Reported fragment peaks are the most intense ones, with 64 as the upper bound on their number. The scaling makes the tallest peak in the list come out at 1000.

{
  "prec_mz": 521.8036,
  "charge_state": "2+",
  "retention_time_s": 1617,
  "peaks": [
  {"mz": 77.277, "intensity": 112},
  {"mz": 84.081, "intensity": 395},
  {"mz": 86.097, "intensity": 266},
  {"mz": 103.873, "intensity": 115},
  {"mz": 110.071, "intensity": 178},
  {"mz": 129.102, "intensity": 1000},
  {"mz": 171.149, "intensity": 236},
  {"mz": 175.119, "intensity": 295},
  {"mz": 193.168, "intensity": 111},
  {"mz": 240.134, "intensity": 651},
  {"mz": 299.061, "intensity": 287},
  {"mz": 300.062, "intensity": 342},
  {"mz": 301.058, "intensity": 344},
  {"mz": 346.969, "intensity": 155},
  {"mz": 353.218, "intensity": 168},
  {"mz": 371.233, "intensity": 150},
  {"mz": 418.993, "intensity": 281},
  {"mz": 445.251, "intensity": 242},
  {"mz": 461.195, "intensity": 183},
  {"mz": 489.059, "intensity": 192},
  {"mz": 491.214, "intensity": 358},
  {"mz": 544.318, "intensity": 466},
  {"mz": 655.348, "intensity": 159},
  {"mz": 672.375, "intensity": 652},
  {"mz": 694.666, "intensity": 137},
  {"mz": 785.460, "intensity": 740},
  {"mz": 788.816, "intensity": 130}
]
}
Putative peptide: EKLQVNGVR
Confidence in the match: 99%
Formula: C44H79N15O14 | Calculated mass: 1041.5931 Da | Share of listed intensity explained: 50% | Bond coverage: 5 of 8 | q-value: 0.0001 | Observed mass: 1041.593 Da | Stretches of unproven order: E1-K2, N6-V8
Annotation:
175.119	y1
445.251	y4
544.318	y5
672.375	y6
785.460	y7
371.233	b3
655.348	y6-NH3
240.134	b2-H2O
353.218	b3-H2O
84.081	Imm-K-NH3
86.097	Imm-L/I

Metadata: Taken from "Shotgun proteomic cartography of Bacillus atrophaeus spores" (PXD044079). Organism: Bacillus atrophaeus ATCC 9372. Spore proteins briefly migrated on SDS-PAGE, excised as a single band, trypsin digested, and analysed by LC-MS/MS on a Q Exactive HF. Recorded for this sample: strain: ATCC 9372; material: spores; extract: SDS-PAGE single band, trypsin digest. Digested with trypsin. Instrument = Q Exactive HF.